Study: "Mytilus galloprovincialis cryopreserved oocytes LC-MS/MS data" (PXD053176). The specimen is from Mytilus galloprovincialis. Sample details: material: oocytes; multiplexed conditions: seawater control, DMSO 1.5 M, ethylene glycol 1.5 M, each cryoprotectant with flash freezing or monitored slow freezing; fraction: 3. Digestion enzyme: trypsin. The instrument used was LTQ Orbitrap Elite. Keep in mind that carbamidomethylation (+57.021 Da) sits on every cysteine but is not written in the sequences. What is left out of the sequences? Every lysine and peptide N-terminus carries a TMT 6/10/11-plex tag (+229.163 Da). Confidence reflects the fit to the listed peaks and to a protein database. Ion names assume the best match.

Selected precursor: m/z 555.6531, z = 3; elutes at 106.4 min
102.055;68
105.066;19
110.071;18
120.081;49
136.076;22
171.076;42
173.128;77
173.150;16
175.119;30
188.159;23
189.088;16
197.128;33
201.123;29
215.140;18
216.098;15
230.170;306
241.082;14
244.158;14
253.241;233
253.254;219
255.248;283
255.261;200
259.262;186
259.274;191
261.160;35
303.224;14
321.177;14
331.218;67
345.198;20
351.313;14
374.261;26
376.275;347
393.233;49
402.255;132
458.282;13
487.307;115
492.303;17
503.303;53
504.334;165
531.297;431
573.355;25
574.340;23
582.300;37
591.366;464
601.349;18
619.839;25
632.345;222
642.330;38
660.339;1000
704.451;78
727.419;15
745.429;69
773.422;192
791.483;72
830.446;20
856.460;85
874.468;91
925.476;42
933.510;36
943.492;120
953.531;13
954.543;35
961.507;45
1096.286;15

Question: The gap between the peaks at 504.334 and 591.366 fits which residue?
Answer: Here the gap is 87.032, a match for serine (S) with its residue mass of 87.032.

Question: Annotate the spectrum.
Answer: 376.275: y(1) | 504.334: y(2) | 591.366: y(3) | 704.451: y(4) | 791.483: y(5) | 331.218: b(1) | 402.255: b(2) | 531.297: b(3) | 660.339: b(4) | 773.422: b(5) | 874.468: b(6) | 961.507: b(7) | 487.307: y(2)-17 | 244.158: y(2)-17^2 | 573.355: y(3)-18 | 574.340: y(3)-17 | 642.330: b(4)-18 | 856.460: b(6)-18 | 943.492: b(7)-18 | 303.224: a(1) | 374.261: a(2) | 632.345: a(4) | 745.429: a(5) | 933.510: a(7) | 171.076: int TS-18 | 173.128: int SL-28 | 189.088: int TS | 197.128: int LT-18 | 201.123: int SL | 215.140: int LT | 216.098: int SQ | 102.055: imm. E | 230.170: whole tag

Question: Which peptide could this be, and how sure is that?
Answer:
- TAEELTSLSQK: 0.99

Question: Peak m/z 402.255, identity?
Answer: The m/z 402.255 peak is b(2), meaning the first 2 residues (TA), charge 1+.

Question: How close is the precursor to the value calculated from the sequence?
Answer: The m/z calculates to 555.6539, so the error is -1.4 ppm.

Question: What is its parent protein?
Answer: Trifunctional enzyme subunit alpha, mitochondrial (MGAL_10B033388, A0A8B6CMG1), residues 111 to 121.

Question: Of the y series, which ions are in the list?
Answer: y1, y2, y3, y4 and y5.